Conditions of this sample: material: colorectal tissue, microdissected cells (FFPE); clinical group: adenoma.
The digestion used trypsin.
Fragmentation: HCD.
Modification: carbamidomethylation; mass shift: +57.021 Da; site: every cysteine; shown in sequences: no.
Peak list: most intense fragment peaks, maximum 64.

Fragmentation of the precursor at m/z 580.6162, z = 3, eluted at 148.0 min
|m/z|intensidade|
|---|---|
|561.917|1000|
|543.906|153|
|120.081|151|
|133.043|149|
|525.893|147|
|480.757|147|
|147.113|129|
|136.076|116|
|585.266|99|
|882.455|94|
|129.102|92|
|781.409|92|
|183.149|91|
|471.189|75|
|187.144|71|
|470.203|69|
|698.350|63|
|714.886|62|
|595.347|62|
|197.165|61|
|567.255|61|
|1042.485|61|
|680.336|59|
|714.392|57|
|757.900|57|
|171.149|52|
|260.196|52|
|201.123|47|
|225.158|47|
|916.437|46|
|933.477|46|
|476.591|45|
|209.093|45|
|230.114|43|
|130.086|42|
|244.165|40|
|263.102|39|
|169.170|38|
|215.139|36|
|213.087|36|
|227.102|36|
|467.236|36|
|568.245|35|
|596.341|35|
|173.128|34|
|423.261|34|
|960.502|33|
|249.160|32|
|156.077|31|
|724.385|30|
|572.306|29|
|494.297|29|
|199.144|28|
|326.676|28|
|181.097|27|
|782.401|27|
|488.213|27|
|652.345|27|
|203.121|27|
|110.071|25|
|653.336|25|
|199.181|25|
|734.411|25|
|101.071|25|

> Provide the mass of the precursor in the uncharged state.
First m/z − 1.00728, then × 3: 1738.827 Da.

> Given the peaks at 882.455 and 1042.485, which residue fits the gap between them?
For a gap of 160.030, the match is cysteine (C) with carbamidomethylation, with residue mass 160.031.

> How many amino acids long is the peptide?
Residues: 15.

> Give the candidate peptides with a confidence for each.
#1 QPFDPICTGETAYLK [very strong]

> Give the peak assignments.
| m/z | ion |
|---|---|
| 147.113 | y1 |
| 260.196 | y2 |
| 423.261 | y3 |
| 494.297 | y4 |
| 595.347 | y5 |
| 724.385 | y6 |
| 781.409 | y7 |
| 882.455 | y8 |
| 1042.485 | y9 |
| 488.213 | b4 |
| 585.266 | b5 |
| 698.350 | b6 |
| 129.102 | y1-18 |
| 130.086 | y1-17 |
| 209.093 | b2-17 |
| 470.203 | b4-18 |
| 471.189 | b4-17 |
| 567.255 | b5-18 |
| 568.245 | b5-17 |
| 680.336 | b6-18 |
| 101.071 | a1 |
| 120.081 | imm(F) |
| 133.043 | imm(C(cam)) |
| 136.076 | imm(Y) |

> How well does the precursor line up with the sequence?
Referenced to the computed m/z of 580.6152, the error is +1.8 ppm.

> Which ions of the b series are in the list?
b4, b5 and b6.

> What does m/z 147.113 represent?
Identity of m/z 147.113: y1 - the last residue (K), charge 1+.

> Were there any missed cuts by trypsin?
The peptide contains none.